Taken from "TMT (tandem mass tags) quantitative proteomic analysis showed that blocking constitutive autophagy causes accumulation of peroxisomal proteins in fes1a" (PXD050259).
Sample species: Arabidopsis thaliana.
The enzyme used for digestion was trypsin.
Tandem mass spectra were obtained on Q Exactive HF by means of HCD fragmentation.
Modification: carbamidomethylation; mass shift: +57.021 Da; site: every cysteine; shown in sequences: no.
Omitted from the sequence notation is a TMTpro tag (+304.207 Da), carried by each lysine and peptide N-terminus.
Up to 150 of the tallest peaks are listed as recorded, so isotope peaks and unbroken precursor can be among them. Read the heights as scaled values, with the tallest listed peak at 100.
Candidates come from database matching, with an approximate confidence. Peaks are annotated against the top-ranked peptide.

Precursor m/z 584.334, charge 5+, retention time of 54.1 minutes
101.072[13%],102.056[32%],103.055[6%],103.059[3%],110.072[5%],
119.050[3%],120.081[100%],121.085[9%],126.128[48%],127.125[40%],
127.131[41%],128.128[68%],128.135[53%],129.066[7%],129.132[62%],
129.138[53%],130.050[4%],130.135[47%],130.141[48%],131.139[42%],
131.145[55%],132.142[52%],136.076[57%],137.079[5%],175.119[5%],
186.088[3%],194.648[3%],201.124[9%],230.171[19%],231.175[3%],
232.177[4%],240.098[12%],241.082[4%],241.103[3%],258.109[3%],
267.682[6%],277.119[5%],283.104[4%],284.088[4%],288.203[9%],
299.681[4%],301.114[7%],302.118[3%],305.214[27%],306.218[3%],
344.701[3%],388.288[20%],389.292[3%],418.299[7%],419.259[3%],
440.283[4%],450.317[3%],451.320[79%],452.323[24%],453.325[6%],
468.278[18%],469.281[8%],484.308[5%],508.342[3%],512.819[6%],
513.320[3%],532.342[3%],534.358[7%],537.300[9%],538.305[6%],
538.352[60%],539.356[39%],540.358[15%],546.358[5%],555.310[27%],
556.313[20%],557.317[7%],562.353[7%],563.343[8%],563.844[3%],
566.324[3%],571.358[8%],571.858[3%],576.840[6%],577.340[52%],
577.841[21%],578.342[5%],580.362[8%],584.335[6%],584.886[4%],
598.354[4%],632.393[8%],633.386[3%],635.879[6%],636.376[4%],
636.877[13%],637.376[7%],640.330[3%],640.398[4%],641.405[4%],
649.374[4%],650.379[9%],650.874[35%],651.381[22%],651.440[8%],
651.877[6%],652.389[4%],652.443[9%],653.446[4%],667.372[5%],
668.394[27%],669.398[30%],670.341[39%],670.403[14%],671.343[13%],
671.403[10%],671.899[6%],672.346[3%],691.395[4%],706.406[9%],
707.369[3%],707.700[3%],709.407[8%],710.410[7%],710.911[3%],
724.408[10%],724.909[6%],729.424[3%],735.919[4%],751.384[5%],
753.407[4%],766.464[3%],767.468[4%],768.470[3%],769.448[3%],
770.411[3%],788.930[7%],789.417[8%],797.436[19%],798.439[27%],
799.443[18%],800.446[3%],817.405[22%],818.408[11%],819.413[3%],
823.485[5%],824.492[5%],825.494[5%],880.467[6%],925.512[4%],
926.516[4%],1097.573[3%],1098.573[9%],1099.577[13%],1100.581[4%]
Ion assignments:
451.320  y1
580.362  y2
709.407  y3
571.358  y4 2+
635.879  y5 2+
735.919  y7 2+
484.308  b3 2+
512.819  b4 2+
577.340  b5 2+
650.874  b6 2+
724.408  b7 2+
788.930  b8 2+
562.353  y2-H2O
691.395  y3-H2O
584.335  precursor 5+
633.386  int(AEK)
102.056  imm(E)
120.081  imm(F)
305.214  whole tag
126.128  reporter
127.125  reporter
127.131  reporter
128.128  reporter
128.135  reporter
129.132  reporter
129.138  reporter
130.135  reporter
130.141  reporter
131.139  reporter
131.145  reporter
132.142  reporter
103.059  imm(E) iso1
121.085  imm(F) iso1
306.218  whole tag iso1
452.323  y1 iso1
453.325  y1 iso2
513.320  b4 2+ iso1
571.858  y4 2+ iso1
577.841  b5 2+ iso1
578.342  b5 2+ iso2
636.376  y5 2+ iso1
651.381  b6 2+ iso1
651.877  b6 2+ iso2
710.410  y3 iso1
724.909  b7 2+ iso1
Peptide call: KTEGEFFEAEKEEK (99%)
PTMs: only the fixed ones
Elemental formula: C107[13C]28H213N21[15N]8O40
Intensity explained: 55%